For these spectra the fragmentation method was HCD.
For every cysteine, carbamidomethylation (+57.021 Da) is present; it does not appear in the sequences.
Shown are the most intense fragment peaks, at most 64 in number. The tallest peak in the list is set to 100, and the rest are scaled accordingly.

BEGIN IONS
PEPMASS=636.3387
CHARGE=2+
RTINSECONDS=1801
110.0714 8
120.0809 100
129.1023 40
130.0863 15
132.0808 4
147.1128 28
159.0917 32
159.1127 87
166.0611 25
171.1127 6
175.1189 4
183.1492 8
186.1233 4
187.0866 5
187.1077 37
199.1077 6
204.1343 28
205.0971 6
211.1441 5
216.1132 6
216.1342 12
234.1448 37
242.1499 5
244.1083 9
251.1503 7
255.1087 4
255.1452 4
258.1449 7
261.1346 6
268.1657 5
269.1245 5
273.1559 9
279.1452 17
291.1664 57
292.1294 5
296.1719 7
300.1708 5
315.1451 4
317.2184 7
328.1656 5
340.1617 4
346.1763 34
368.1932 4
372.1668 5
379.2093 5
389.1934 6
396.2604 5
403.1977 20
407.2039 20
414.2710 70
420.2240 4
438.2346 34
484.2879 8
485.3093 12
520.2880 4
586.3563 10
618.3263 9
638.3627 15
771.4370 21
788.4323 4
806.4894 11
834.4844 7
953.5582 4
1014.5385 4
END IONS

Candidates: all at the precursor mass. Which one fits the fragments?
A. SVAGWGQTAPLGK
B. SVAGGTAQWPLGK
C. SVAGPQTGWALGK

Option A: SVAGWGQTAPLGK.

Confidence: 99%
Identified fragments: 129.1023 y1-H2O; 130.0863 y1-NH3; 147.1128 y1; 159.0917 imm W; 159.1127 a2; 186.1233 y2-H2O; 187.1077 b2; 204.1343 y2; 258.1449 b3; 268.1657 internal PLG; 315.1451 internal AGW; 317.2184 y3; 372.1668 internal WGQ; 396.2604 y4-H2O; 414.2710 y4; 485.3093 y5; 586.3563 y6; 771.4370 y8; 1014.5385 y10